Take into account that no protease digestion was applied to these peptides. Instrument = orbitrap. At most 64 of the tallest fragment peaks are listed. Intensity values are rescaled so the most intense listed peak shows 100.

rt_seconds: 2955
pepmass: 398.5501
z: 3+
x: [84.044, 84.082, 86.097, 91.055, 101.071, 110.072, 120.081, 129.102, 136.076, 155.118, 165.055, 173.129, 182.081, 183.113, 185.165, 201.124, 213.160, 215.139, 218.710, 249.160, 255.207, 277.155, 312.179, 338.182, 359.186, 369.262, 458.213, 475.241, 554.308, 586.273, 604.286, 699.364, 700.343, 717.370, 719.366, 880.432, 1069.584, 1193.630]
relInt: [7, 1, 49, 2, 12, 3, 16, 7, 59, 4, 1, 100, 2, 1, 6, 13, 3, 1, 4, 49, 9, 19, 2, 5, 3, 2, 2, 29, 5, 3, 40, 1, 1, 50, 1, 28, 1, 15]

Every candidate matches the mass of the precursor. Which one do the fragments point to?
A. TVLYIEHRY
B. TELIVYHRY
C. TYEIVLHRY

A: TVLYIEHRY.

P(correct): 99%
Annotation: 84.04 is immonium E-H2O, 86.10 is immonium L/I, 110.07 is immonium H, 136.08 is immonium Y, 173.13 is a2, 182.08 is y1, 183.11 is b2-H2O, 185.17 is internal VL-CO, 201.12 is b2, 213.16 is internal VL, 249.16 is internal LY-CO, 277.16 is internal LY, 338.18 is y2, 359.19 is y5 2+, 458.21 is y3-NH3, 475.24 is y3, 586.27 is y4-H2O, 604.29 is y4, 699.36 is y5-H2O, 700.34 is y5-NH3, 717.37 is y5, 880.43 is y6, 1193.63 is precursor